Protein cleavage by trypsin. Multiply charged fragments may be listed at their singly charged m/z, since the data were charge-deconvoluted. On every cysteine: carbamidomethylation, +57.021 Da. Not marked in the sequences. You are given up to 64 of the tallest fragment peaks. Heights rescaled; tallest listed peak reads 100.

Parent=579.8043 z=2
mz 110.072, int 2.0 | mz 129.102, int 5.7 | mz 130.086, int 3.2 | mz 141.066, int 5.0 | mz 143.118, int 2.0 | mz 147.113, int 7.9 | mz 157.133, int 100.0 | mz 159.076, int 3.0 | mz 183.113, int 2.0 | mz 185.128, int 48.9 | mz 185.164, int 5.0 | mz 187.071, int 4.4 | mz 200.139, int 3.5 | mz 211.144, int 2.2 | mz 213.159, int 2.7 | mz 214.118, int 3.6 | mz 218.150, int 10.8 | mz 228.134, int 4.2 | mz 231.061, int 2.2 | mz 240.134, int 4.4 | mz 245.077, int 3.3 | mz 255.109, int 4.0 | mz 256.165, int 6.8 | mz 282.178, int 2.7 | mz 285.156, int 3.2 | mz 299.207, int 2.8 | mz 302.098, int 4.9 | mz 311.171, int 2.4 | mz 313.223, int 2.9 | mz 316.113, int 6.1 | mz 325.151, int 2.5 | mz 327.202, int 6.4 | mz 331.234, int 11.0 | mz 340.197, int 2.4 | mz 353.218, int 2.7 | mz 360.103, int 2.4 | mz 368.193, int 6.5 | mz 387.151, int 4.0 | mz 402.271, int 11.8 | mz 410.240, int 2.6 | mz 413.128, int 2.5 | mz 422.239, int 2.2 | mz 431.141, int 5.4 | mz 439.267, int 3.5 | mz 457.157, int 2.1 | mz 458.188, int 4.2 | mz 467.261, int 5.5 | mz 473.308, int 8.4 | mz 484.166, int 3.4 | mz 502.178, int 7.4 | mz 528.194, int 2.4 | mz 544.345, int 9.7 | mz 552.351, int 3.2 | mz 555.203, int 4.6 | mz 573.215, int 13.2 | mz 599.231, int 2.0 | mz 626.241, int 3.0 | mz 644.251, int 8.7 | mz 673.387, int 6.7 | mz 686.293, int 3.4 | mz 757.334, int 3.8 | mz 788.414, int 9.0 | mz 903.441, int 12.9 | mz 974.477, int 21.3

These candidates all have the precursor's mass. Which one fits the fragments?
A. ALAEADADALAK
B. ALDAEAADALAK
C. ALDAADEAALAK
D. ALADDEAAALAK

Chosen: D (ALADDEAAALAK).

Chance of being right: 99%
Peak labels: 129.102 -> y1-18 | 130.086 -> y1-17 | 147.113 -> y1 | 157.133 -> a2 | 159.076 -> int AD-28 | 185.128 -> b2 | 187.071 -> int AD | 200.139 -> y2-18 | 214.118 -> int AAA | 218.150 -> y2 | 231.061 -> int DD | 245.077 -> int DE | 256.165 -> b3 | 302.098 -> int ADD | 313.223 -> y3-18 | 316.113 -> int DEA | 327.202 -> int AAAL | 331.234 -> y3 | 360.103 -> int DDE | 387.151 -> int DEAA | 402.271 -> y4 | 431.141 -> int ADDE | 473.308 -> y5 | 544.345 -> y6 | 673.387 -> y7 | 686.293 -> b7 | 757.334 -> b8 | 788.414 -> y8 | 903.441 -> y9 | 974.477 -> y10